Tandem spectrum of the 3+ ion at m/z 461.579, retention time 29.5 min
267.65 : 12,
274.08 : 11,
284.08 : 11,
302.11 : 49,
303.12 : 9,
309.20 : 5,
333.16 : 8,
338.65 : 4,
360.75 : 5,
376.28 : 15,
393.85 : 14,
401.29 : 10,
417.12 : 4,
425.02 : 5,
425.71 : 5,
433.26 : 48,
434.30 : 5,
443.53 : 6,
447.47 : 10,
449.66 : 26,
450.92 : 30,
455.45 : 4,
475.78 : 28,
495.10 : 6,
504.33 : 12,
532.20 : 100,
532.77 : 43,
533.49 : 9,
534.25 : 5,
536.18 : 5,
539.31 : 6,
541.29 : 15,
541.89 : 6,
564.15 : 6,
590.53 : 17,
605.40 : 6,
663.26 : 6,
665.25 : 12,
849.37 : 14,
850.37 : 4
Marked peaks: 267.65 -> y3²⁺, 274.08 -> a2, 284.08 -> b2-H2O, 302.11 -> b2, 360.75 -> y5²⁺, 376.28 -> y1, 401.29 -> y6-H2O²⁺, 433.26 -> y2, 434.30 -> y2 iso1, 450.92 -> y7-H2O²⁺, 475.78 -> b8²⁺, 504.33 -> b9²⁺, 532.77 -> y8-H2O²⁺ or y8-NH3²⁺, 541.29 -> y8²⁺, 564.15 -> b4, 605.40 -> y4, 663.26 -> b5, 849.37 -> b7, 850.37 -> b7 iso1
Best candidate: DWYVVDATGK(tmt)
Match confidence: 99%
Chemical formula: C61[13C]4H96N13[15N]O19
Calculated monoisotopic mass: 1381.7081 Da
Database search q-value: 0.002
Organism: Escherichia coli
Measured neutral mass: 1381.715 Da
Stretches of unproven order: D1-W2, Y3-V4

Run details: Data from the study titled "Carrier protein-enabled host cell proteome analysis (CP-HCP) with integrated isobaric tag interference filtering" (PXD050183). Sample species: Escherichia coli. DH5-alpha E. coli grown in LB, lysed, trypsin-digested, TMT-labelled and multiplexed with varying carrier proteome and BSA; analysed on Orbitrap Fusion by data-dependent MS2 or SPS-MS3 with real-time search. The sample: strain: DH5-alpha; material: cell lysate digest; medium: LB broth. The protease used was trypsin. The fragmentation method was CID, and the measurements were made on Orbitrap Fusion. Expect fragment mass errors of up to 0.5 m/z.